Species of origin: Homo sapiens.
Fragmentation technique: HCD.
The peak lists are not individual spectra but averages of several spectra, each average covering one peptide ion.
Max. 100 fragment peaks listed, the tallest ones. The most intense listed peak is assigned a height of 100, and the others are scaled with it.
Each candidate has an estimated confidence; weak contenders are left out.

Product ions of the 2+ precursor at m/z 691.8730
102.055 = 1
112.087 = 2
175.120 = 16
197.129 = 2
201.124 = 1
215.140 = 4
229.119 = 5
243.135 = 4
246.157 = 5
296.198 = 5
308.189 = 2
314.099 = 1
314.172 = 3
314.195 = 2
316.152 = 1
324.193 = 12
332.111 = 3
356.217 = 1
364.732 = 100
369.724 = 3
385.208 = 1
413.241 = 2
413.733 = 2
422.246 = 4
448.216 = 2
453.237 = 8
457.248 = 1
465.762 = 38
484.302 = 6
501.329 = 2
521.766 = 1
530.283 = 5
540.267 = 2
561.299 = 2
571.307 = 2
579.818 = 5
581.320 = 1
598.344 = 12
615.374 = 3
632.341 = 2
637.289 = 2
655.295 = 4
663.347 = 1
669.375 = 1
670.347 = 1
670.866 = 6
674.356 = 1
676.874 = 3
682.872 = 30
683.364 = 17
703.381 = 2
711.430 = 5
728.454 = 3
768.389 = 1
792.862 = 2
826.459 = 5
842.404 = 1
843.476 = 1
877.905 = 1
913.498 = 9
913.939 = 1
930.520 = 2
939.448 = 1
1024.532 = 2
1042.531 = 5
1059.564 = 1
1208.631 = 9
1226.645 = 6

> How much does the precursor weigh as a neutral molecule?
1381.731 Da, calculated as (m/z − 1.00728) × 2.

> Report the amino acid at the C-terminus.
R (arginine).

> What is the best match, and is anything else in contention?
1. Q[-17.0265]LVESDINGLRR (99%)

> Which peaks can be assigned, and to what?
175.120,y1+ +R
501.329,y4+ +GLR
615.374,y5+ +N
728.454,y6+ +I
364.732,y6++
843.476,y7+ +D
422.246,y7++
930.520,y8+ +S
465.762,y8++
1059.564,y9+ +E
530.283,y9++
579.818,y10++ +V
324.193,b3+ +Q[-17.0265]LV
453.237,b4+ +E
540.267,b5+ +S
655.295,b6+ +D
768.389,b7+ +I
939.448,b9+ +NG
1208.631,b11+ +LR
314.195,y2-NH3+
484.302,y4-NH3+
598.344,y5-NH3+
711.430,y6-NH3+
356.217,y6-NH3++
826.459,y7-NH3+
413.241,y7-H2O++
413.733,y7-NH3++
913.498,y8-NH3+
457.248,y8-NH3++
1042.531,y9-NH3+
521.766,y9-NH3++
571.307,y10-NH3++
637.289,b6-H2O+
197.129,a2+
296.198,a3+
682.872,prec-H2O++
683.364,prec-NH3++
201.124,internal VE-CO
229.119,internal VE
314.099,internal ESD-H2O
316.152,internal VES
332.111,internal ESD
102.055,imm. E
112.087,imm. R-NH3

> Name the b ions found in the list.
b3, b4, b5, b6, b7, b9 and b11.

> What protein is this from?
Keratin, type I cuticular Ha1 (KRT31, Q15323), residues 153 to 164 (not unique: other genes encoding it, 2).

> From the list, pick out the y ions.
y1, y4, y5, y6, y7, y8, y9 and y10.

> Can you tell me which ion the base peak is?
m/z 364.732 is identified as y6++, representing the last 6 residues (INGLRR), charge 2+.